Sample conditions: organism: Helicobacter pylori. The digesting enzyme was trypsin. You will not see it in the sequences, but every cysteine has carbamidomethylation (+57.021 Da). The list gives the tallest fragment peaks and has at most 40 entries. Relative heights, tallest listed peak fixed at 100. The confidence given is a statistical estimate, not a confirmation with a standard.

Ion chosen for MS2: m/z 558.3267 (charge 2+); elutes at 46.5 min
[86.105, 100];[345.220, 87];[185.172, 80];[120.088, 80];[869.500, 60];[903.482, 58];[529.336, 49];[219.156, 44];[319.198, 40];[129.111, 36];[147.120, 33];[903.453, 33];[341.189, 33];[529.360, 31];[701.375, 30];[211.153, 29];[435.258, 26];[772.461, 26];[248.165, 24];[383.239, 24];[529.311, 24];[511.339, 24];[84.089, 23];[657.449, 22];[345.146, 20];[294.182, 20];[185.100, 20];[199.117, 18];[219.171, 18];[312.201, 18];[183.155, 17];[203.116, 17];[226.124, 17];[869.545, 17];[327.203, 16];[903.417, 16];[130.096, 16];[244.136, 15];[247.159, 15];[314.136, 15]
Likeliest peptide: IVTTENLPTK
Confidence in the match: 90%
Share of listed intensity explained: 24%
Backbone bonds with an ion: 4 of 9
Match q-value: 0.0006
Stretches of unproven order: I1-V2, E5-L7, T9-K10
Fragment assignments:
- a2, 185.17
- y2, 248.17
- y3-18, 327.20
- int(TEN), 345.15
- y3, 345.22
- y6, 701.38
- y8, 903.48